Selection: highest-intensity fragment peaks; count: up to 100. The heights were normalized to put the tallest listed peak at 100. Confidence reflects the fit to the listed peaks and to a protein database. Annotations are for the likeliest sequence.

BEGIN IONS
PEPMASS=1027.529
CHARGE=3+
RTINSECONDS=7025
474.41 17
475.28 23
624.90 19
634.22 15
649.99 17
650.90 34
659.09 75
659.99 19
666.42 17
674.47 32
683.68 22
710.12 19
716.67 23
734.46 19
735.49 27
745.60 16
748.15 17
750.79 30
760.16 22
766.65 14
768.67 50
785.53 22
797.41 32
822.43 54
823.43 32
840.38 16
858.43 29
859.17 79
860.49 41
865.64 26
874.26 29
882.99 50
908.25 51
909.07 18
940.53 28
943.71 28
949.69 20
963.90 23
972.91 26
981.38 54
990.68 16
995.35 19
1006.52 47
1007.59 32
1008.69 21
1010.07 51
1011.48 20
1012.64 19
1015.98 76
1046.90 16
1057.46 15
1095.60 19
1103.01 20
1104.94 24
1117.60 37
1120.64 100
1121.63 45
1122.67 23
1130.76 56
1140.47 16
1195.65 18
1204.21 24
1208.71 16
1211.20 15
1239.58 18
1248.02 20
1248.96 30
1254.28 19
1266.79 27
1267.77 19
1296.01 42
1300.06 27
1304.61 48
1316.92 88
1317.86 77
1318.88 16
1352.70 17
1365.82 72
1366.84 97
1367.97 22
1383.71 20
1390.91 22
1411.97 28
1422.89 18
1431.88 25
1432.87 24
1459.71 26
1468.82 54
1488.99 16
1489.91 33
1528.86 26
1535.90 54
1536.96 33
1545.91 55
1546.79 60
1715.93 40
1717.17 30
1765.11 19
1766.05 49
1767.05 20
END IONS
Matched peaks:
474.41	y4
634.22	b13++
659.09	y12++
666.42	b6
683.68	b14++
716.67	y13++ or y6-H2O
734.46	y6
768.67	b16++
822.43	b8
823.43	b8 M+1
858.43	y17++
874.26	b19-H2O++
882.99	b19++
908.25	y18++
943.71	y19++
949.69	y8
981.38	b21++
1006.52	y9
1120.64	y10
1121.63	y10 M+1
1195.65	b12
1248.02	b26++
1266.79	b13
1267.77	b13 M+1
1304.61	b27++
1316.92	y12
1317.86	y12 M+1
1365.82	b14
1422.89	b15
1431.88	y13
1432.87	y13 M+1
1488.99	y14
1535.90	b16
1536.96	b16 M+1
1545.91	y15
1546.79	y15 M+1
1715.93	y17
1765.11	b19
Peptide: HQLSEAGVGQSTAVGIGGDPVNGTNFIDVLK
P(correct): 99%
Mods: none
Monoisotopic mass: 3079.5574 Da
Explained intensity: 46%
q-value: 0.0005
Protein match: Succinate--CoA ligase [ADP-forming] subunit alpha (sucD, P80865)
Residues: 163-193
Specificity: one end was not made by the enzyme

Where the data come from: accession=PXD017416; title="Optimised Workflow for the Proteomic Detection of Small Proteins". Derived from Bacillus subtilis subsp. subtilis str. 168. Experimental condition: strain: 168 trp+; material: cells; extract: trypsin digest; method: LTQ Orbitrap Elite, CID. The enzyme used for digestion was trypsin. These are CID spectra. The fragment scans are low resolution (about ±0.5 m/z).